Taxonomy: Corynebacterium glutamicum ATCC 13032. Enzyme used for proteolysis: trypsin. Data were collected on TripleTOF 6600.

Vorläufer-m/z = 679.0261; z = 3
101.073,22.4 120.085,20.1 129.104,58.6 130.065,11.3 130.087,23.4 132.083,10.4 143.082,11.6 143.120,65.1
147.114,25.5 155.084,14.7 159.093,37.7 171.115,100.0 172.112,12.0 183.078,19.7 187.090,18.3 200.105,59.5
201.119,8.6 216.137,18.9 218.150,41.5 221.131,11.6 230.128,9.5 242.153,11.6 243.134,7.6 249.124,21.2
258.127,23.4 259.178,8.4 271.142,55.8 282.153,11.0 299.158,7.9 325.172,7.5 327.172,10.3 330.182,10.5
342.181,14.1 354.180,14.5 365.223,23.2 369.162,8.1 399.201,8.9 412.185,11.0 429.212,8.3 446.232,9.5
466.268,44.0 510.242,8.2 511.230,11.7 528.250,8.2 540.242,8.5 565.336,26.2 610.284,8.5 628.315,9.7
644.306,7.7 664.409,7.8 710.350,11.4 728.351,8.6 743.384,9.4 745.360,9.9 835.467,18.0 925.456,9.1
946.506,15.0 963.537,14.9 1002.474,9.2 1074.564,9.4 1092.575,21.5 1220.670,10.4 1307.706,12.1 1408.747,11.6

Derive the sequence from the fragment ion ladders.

Since the precursor at m/z 679.0261 has charge 3+, its neutral mass is 2034.056 Da.

In the y series, reading runs from the C-terminus and begins at water plus a proton (19.018):
y1 147.114: +128.096 = K
y2 218.150: +71.036 = A
y3 365.223: +147.073 = F
y4 466.268: +101.045 = T
y5 565.336: +99.068 = V
y6 664.409: +99.073 = V
y8 835.467: +171.058 = possibly G + N
y9 963.537: +128.070 = Q
y10 1092.575: +129.038 = E
y11 1220.670: +128.095 = K
y12 1307.706: +87.036 = S
y13 1408.747: +101.041 = T
Subtract the last y ion from the whole peptide (MH+): 626.32 = residues left unassigned

b ions: N-terminus first, starting mass one proton (1.007):
b2 171.115: +170.108 = possibly A + V, or G + L/I
b3 242.153: +71.038 = A

Given the precursor mass, the b ion at 242.153 and the y ion at 1408.747 break bonds that are 385.17 apart: residues left unassigned

Together the steps give (170.108 Da)A(385.17 Da)TSKEQ(171.058 Da)VVTFAK, with each open stretch written as its mass.

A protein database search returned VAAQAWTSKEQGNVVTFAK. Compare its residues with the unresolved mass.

170.108 Da is VA, whose residues add up to 170.106.
385.17 Da is QAW, whose residues add up to 385.175.
171.058 Da is GN, whose residues add up to 171.064.
Peptide mass: 2034.053 Da (calculated).

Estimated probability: 99%
Explained peaks: 147.11 -> y1 | 218.15 -> y2 | 365.22 -> y3 | 466.27 -> y4 | 565.34 -> y5 | 664.41 -> y6 | 835.47 -> y8 | 963.54 -> y9 | 1092.58 -> y10 | 1220.67 -> y11 | 1307.71 -> y12 | 1408.75 -> y13 | 171.12 -> b2 | 242.15 -> b3 | 129.10 -> y1-H2O | 130.09 -> y1-NH3 | 946.51 -> y9-NH3 | 1074.56 -> y10-H2O | 710.35 -> b7-H2O | 143.12 -> a2 | 143.08 -> int(AA) | 200.11 -> int(AQ) | 216.14 -> int(SK) | 221.13 -> int(TF-CO) | 230.13 -> int(AW-CO) | 249.12 -> int(TF) | 258.13 -> int(AW) | 271.14 -> int(AAQ) | 342.18 -> int(AAQA) | 399.20 -> int(QGNV) | 101.07 -> Imm-Q | 159.09 -> Imm-W